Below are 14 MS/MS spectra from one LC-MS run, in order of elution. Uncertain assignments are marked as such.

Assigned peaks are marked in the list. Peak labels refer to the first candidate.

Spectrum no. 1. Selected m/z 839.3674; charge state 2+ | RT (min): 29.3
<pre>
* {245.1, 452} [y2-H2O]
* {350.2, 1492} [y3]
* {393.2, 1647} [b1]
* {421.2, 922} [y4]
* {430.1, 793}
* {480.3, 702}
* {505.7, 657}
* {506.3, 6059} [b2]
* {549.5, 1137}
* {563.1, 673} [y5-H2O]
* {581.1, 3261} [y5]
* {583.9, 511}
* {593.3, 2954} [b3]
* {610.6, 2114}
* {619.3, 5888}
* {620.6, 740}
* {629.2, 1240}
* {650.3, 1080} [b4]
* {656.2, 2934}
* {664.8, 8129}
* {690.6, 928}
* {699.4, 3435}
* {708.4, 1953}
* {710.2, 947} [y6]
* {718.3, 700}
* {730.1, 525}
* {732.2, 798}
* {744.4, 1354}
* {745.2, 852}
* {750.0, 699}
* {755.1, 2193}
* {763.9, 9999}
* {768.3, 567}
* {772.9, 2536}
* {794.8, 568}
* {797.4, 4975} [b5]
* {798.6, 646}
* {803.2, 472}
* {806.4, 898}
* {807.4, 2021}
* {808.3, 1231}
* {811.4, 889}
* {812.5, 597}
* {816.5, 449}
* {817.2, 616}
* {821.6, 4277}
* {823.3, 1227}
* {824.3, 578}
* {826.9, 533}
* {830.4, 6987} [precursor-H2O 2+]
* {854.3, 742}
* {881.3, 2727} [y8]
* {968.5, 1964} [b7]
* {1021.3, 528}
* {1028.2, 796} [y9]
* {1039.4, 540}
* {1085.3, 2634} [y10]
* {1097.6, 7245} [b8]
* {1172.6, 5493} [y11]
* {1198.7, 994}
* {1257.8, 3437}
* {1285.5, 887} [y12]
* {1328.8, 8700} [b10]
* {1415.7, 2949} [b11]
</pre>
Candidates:
* (tmt)-YISGFGNEC(cam)ASED	high, 99%
Calculated monoisotopic mass: 1676.7191 Da
Bond coverage: 10 of 12
Protein's organism: Mus musculus
Measured neutral mass: 1676.720 Da

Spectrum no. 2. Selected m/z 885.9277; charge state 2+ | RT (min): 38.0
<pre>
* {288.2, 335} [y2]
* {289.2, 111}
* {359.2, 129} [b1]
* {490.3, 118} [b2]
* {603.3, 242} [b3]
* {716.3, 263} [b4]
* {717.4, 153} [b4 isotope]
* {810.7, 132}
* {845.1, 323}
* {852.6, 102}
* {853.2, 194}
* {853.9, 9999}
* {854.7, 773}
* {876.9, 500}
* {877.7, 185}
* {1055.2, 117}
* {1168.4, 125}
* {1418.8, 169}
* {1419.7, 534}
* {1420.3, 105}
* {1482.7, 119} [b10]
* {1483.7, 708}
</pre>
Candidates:
* (tmt)-EMLIC(cam)TNM(ox)EDLR isolated at M+1	fairly high, 90%
Calculated monoisotopic mass: 1768.8361 Da
Bond coverage: 5 of 11
Protein's organism: Mus musculus
Measured neutral mass: 1769.841 Da (M+1 peak)

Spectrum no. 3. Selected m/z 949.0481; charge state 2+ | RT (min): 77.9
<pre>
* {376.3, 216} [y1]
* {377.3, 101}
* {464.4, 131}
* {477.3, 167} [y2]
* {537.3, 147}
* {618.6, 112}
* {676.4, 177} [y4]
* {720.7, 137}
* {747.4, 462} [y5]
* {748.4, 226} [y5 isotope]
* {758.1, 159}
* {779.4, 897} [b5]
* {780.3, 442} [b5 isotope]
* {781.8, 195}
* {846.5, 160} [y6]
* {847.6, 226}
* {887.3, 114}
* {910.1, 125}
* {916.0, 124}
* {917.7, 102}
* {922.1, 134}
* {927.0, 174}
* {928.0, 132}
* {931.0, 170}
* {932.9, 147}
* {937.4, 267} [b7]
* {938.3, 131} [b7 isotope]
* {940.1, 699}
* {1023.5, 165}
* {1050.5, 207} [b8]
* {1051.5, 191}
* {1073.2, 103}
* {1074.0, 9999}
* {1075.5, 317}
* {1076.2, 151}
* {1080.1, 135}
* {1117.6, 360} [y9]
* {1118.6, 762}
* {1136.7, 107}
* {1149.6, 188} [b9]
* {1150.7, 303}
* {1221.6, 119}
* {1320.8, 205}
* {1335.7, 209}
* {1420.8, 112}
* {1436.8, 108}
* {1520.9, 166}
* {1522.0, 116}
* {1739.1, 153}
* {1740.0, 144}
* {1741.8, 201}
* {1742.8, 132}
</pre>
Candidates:
* (tmt)-FSLSDGTLVAAQTK(tmt) isolated at M+1	high, 99%
Calculated monoisotopic mass: 1895.0770 Da
Bond coverage: 7 of 13
Protein's organism: Mus musculus
Measured neutral mass: 1896.082 Da (M+1 peak)

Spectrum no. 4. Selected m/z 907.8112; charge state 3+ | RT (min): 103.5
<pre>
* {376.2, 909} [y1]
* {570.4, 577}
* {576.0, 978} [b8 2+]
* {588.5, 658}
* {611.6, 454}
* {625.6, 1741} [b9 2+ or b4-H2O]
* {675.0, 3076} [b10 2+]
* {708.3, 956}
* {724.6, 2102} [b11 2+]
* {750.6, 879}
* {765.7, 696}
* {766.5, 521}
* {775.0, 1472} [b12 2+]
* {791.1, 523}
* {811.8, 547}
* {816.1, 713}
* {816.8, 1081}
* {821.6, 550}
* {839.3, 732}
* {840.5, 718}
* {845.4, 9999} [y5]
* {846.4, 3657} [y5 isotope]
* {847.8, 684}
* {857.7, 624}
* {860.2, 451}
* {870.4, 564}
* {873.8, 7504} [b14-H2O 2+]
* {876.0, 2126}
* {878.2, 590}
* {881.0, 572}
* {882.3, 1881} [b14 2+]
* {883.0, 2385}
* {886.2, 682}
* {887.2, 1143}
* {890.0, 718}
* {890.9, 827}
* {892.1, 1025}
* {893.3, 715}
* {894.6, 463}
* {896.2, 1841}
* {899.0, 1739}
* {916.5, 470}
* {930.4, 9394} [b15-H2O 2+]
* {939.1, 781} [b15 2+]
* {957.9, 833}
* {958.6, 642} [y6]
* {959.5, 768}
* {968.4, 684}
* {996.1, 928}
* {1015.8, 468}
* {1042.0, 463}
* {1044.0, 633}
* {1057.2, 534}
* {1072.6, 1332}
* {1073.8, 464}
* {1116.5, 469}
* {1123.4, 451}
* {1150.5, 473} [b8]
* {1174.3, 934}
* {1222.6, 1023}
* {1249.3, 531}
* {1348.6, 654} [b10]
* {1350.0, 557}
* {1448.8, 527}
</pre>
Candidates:
* (tmt)-INN(deam)AC(cam)FEAVVVTNTIPQEDK(tmt)	low, 45%
* (tmt)-IN(deam)NAC(cam)FEAVVVTNTIPQEDK(tmt)	low, 40%
Same sequence; the site is what is uncertain.
Measured neutral mass: 2720.412 Da

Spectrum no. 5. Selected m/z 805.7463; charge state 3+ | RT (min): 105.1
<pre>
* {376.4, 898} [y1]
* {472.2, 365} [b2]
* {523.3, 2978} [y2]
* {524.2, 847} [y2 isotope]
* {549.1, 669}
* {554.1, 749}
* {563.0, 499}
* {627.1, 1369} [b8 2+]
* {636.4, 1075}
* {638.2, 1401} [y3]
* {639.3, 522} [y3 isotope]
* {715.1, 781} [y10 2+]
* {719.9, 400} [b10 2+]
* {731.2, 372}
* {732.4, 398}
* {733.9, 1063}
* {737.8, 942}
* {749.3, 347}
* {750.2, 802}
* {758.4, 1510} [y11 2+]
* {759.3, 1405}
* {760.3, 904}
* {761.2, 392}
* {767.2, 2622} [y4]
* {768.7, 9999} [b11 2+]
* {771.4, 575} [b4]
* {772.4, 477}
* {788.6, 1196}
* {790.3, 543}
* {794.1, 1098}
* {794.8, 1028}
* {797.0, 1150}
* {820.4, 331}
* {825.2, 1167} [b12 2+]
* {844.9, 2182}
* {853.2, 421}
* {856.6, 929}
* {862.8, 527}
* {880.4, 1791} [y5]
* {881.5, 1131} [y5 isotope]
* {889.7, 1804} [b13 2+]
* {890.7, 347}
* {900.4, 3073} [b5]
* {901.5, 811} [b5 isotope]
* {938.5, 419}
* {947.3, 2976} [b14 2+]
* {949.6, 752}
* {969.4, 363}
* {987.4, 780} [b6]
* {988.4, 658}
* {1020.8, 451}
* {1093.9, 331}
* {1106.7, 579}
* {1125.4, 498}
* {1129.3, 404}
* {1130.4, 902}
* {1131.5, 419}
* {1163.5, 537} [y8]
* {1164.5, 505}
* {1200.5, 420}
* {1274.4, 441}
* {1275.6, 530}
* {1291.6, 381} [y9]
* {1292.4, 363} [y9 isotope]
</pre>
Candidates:
* (tmt)-IEWLESHQDAD(-h2o)IEDFK(tmt)	medium, 75%
* (tmt)-IEWLESHQD(-h2o)ADIEDFK(tmt)	very low, 15%
Same sequence; the site is what is uncertain.
Protein's organism: Mus musculus
Measured neutral mass: 2414.217 Da

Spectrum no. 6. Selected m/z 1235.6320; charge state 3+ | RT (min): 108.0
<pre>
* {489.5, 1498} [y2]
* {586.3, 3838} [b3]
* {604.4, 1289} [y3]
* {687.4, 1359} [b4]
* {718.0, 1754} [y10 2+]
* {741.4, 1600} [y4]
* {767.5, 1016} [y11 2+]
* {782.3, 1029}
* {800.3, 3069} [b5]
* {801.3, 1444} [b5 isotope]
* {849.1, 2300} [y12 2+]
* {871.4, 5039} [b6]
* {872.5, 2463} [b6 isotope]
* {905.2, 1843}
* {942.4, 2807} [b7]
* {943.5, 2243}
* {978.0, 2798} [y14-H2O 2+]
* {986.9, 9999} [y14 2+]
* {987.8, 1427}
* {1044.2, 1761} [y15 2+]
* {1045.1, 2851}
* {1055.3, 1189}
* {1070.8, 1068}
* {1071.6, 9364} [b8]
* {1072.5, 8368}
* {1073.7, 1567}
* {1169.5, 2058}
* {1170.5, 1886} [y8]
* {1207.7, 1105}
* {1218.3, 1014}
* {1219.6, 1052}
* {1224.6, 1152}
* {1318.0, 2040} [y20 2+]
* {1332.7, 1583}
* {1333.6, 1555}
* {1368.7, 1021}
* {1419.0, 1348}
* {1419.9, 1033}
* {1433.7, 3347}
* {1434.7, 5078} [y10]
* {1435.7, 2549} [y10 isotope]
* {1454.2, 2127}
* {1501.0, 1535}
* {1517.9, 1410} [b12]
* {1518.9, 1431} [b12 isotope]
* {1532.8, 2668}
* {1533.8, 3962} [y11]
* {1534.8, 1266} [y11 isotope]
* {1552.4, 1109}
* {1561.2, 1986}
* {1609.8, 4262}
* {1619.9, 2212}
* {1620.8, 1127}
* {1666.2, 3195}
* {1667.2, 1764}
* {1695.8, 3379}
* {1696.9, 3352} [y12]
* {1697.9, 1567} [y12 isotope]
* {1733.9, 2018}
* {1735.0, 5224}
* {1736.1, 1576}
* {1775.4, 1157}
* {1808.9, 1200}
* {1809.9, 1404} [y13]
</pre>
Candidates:
* (tmt)-QIDTLAAEYPSVTNYLYVTYN(deam)GQEHDIK(tmt)	medium, 80%
Measured neutral mass: 3703.874 Da

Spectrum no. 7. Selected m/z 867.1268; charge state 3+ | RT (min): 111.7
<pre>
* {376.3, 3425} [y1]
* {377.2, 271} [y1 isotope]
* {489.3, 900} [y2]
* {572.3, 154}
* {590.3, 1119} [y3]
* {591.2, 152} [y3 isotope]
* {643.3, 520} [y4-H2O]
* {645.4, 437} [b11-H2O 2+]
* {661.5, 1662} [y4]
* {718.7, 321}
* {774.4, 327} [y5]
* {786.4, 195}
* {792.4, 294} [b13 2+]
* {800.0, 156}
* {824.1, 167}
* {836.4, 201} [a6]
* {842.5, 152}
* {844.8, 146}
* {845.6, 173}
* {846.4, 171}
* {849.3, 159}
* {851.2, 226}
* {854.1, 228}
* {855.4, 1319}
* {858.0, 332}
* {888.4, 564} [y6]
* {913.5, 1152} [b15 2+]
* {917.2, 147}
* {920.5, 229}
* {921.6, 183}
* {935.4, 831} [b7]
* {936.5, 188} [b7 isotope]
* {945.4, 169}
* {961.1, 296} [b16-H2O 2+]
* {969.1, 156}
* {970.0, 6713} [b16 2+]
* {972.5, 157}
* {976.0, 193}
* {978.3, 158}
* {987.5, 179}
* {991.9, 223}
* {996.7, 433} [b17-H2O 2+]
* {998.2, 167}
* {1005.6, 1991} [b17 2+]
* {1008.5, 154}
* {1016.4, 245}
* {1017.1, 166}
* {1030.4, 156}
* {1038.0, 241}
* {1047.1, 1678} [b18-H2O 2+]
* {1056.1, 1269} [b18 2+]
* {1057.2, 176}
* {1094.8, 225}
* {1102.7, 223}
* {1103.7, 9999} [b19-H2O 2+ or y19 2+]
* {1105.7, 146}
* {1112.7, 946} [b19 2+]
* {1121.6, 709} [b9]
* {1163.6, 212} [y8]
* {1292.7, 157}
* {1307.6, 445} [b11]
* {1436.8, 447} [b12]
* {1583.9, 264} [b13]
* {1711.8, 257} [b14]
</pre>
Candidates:
* (tmt)-YGEDGLAGESVEFQNLATLK(tmt)	high, 99%
Calculated monoisotopic mass: 2598.3583 Da
Bond coverage: 11 of 19
Protein's organism: Mus musculus
Measured neutral mass: 2598.359 Da

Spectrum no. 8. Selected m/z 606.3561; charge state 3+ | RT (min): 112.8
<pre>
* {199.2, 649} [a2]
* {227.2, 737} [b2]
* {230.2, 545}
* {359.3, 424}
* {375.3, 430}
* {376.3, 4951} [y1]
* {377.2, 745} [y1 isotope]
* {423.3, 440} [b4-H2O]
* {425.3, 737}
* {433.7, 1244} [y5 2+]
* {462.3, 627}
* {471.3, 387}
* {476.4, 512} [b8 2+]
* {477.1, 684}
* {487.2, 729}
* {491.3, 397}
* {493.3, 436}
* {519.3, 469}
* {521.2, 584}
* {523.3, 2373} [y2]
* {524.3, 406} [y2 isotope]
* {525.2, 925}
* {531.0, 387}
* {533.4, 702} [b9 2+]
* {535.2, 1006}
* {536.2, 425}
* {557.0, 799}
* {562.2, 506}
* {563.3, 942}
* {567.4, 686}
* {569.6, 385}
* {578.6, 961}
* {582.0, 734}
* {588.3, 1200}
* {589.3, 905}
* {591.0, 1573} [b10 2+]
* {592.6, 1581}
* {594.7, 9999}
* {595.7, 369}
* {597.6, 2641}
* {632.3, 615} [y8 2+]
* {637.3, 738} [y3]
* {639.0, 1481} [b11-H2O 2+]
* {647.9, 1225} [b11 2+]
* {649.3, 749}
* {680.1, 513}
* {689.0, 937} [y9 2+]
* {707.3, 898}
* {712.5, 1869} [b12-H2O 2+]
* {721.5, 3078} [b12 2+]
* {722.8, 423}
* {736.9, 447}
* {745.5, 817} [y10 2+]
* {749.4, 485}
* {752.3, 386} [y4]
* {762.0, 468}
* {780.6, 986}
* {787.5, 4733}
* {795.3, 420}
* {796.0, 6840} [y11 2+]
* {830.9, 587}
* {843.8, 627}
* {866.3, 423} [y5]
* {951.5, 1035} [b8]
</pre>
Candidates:
* LLTIIHFINDNFK(tmt)	high, 99%
Calculated monoisotopic mass: 1816.0450 Da
Bond coverage: 9 of 12
Protein's organism: Mus musculus
Measured neutral mass: 1816.046 Da

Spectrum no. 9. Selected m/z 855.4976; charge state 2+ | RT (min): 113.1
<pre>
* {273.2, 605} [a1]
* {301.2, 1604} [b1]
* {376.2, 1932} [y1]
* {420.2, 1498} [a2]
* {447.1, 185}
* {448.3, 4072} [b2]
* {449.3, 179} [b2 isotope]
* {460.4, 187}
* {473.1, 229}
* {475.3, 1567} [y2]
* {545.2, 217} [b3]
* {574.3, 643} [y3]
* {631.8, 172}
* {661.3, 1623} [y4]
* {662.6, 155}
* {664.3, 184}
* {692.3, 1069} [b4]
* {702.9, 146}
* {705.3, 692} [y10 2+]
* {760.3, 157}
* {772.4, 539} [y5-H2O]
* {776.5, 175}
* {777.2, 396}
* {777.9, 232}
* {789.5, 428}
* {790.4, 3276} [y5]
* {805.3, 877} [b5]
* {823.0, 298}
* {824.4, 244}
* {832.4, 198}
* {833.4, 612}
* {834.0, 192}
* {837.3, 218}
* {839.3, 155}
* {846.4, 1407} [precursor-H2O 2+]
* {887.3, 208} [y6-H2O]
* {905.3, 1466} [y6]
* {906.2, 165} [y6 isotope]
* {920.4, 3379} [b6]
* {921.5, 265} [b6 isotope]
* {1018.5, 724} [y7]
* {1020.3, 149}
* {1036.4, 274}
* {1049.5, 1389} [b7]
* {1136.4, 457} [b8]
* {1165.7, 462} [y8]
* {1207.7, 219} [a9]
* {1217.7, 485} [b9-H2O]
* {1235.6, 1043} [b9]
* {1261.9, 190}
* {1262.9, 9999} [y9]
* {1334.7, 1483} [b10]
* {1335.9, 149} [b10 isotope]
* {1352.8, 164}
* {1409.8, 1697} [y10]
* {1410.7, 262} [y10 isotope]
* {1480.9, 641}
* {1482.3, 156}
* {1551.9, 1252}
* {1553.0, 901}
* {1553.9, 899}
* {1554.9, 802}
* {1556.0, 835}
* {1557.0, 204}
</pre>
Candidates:
* (tmt)-AFPFLDESVVK(tmt)	high, 99%
Calculated monoisotopic mass: 1708.9806 Da
Bond coverage: 10 of 10
Protein's organism: Mus musculus
Measured neutral mass: 1708.981 Da

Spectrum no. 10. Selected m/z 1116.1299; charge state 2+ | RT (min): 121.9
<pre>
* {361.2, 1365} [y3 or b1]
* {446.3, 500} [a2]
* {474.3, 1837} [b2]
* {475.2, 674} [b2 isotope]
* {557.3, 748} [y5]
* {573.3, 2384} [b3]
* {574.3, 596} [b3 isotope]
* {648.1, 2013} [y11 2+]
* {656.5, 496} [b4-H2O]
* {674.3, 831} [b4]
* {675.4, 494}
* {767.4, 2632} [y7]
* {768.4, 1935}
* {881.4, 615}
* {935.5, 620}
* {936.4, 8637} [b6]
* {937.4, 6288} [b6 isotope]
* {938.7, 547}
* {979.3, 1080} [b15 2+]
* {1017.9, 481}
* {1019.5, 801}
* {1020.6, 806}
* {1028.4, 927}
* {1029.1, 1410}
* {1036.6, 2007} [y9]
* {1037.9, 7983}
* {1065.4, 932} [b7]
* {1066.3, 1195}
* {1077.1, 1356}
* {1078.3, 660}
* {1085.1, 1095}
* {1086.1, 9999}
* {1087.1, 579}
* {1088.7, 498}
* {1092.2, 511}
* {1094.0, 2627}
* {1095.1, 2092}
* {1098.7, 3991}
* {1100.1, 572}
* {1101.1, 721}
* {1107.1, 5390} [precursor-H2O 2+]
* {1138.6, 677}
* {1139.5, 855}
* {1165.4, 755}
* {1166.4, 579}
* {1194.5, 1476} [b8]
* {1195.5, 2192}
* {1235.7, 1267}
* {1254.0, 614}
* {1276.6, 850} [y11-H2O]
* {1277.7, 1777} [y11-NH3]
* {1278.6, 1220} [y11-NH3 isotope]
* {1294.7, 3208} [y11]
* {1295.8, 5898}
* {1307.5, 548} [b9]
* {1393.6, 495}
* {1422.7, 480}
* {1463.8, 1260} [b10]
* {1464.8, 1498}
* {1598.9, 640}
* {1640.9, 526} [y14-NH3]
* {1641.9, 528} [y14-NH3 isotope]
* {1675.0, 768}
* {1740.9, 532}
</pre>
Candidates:
* (tmt)-MLVTFDEELRPLPVSVR isolated at M+1	high, 99%
Calculated monoisotopic mass: 2229.2394 Da
Bond coverage: 10 of 16
Protein's organism: Mus musculus
Measured neutral mass: 2230.245 Da (M+1 peak)

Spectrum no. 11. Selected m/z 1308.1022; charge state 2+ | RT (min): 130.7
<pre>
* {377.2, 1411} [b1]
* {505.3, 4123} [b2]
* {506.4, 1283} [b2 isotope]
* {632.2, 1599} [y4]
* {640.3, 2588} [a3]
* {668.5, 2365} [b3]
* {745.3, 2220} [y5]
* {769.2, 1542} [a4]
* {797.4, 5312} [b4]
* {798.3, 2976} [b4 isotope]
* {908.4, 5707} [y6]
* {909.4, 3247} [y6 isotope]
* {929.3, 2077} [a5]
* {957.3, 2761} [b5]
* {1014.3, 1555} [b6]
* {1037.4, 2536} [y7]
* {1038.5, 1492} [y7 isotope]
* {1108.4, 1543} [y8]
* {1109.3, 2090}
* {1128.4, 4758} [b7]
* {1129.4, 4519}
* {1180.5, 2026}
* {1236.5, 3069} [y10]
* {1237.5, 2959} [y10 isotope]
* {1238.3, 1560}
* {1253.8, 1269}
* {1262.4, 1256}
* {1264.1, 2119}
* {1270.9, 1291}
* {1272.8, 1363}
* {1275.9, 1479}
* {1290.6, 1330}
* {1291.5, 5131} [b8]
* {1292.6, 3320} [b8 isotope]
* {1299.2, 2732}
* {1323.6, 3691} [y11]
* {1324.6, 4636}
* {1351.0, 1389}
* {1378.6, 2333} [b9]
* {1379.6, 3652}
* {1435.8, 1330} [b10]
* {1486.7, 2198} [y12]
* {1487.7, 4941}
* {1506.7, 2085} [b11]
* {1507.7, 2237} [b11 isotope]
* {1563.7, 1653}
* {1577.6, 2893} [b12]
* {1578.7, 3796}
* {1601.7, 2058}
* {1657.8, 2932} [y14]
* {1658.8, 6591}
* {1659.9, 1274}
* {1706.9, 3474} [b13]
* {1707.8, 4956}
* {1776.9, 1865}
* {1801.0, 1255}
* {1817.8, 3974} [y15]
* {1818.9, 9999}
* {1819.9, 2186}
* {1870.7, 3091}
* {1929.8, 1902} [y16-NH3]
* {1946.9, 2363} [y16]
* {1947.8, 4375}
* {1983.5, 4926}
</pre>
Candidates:
* (tmt)-FQYEC(cam)GNYSGAAEYLYFFR isolated at M+1	high, 98%
Calculated monoisotopic mass: 2613.1838 Da
Bond coverage: 15 of 18
Protein's organism: Mus musculus
Measured neutral mass: 2614.190 Da (M+1 peak)

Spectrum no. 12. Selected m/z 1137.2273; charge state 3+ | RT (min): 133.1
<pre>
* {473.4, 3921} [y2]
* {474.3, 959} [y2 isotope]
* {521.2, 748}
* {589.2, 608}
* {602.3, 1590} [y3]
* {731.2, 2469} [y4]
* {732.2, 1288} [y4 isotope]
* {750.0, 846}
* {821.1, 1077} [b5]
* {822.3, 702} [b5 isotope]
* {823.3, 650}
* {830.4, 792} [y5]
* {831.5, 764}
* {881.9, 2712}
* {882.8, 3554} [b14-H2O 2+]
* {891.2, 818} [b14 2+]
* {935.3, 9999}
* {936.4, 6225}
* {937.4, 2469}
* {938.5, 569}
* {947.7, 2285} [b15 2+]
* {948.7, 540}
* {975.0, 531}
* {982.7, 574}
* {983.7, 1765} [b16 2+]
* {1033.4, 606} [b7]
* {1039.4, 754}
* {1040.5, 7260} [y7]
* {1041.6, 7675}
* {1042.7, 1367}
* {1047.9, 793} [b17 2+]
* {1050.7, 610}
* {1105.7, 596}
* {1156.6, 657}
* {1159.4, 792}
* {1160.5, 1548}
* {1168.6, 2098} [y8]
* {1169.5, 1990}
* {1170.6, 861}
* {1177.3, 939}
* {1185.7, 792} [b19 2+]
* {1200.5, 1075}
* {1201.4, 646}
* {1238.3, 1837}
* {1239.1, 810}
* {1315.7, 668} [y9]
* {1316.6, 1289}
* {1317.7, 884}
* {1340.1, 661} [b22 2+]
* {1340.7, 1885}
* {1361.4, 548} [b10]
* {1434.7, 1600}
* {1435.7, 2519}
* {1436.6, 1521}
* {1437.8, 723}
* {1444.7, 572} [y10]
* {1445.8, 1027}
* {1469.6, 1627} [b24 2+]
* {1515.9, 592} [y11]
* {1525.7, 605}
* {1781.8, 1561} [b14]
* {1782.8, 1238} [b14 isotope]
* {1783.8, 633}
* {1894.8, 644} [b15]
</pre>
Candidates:
* (tmt)-C(cam)C(cam)AEAN(deam)PPAC(cam)YGTVLAEFQPLVEEPK(tmt)	medium, 80%
Measured neutral mass: 3408.660 Da

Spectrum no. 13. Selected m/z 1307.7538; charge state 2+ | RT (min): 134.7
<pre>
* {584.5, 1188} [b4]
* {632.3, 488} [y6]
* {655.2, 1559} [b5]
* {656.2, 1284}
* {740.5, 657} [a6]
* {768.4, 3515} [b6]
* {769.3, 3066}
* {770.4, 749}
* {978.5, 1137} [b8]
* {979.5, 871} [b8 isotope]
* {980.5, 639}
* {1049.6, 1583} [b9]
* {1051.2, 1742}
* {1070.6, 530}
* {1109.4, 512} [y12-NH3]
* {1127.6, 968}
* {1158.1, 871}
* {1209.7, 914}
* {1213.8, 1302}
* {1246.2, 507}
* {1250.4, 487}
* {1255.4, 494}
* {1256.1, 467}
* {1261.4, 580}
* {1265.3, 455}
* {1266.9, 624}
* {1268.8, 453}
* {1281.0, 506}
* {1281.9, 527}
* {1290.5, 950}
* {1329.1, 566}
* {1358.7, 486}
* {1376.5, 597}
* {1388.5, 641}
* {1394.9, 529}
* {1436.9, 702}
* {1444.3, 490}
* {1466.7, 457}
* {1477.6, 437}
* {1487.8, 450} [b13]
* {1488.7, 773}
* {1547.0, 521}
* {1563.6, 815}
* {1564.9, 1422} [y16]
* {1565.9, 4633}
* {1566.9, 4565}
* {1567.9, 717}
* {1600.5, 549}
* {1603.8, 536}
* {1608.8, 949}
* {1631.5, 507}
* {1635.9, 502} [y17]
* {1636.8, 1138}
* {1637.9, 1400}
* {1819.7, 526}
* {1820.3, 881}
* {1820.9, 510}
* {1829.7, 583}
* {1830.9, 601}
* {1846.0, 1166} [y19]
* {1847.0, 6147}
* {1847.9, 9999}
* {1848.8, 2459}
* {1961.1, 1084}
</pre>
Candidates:
* (tmt)-APVSALPLAPNNLGGGPIILGAESR isolated at M+1	fairly high, 85%
Calculated monoisotopic mass: 2612.4853 Da
Bond coverage: 7 of 24
Measured neutral mass: 2613.493 Da (M+1 peak)

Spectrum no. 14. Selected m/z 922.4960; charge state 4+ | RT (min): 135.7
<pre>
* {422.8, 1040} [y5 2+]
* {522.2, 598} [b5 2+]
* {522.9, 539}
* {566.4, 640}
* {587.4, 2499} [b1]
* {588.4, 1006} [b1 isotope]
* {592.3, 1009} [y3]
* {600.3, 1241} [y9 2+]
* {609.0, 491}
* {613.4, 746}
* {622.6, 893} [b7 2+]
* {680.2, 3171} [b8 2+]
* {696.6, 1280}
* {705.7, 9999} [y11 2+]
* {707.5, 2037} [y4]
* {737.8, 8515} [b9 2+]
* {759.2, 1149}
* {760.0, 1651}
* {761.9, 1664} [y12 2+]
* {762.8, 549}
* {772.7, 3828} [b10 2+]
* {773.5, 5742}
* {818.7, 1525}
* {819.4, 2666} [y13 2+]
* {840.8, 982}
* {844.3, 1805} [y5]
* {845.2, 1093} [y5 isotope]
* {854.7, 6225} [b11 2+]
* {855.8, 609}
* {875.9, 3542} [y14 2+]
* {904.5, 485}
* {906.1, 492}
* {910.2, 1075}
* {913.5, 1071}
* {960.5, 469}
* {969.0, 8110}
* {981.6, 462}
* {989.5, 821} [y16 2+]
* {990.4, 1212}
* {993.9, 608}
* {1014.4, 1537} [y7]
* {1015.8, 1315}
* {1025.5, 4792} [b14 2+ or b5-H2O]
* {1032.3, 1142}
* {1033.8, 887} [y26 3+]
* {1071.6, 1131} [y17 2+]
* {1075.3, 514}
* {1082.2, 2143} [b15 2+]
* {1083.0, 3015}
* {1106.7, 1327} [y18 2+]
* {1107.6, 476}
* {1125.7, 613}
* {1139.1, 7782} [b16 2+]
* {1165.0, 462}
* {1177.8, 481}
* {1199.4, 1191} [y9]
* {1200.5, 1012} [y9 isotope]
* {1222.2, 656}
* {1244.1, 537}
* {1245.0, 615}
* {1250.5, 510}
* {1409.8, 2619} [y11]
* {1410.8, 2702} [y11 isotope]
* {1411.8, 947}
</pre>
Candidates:
* (tmt)-K(tmt)PPMMSIDDAYEVLNLPIGQGLHDESK(tmt) isolated at M+2	low, 55%
* (tmt)-K(tmt)PPMMSIDDAYEVLN(deam)LPIGQGLHDESK(tmt) isolated at M+1	low, 45%
Either deamidation, or the instrument picked a heavier isotope.
Protein's organism: Mus musculus
Measured neutral mass: 3685.955 Da (M+2 peak)

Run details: organism=Mus musculus. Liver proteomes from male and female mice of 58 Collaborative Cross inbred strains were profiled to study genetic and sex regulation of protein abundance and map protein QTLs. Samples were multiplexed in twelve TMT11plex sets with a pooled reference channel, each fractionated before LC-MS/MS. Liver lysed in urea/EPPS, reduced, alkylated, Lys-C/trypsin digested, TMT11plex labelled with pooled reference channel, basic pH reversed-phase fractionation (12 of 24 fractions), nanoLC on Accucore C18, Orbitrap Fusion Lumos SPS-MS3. Conditions of this sample: material: liver; strain: Collaborative Cross inbred strains (mixed); mixed: 10 Collaborative Cross mice of both sexes plus pooled reference channel. The protease here was trypsin. Fragment spectra were generated by CID and measured on Orbitrap Fusion Lumos. The fragment scans are low resolution (about ±0.5 m/z).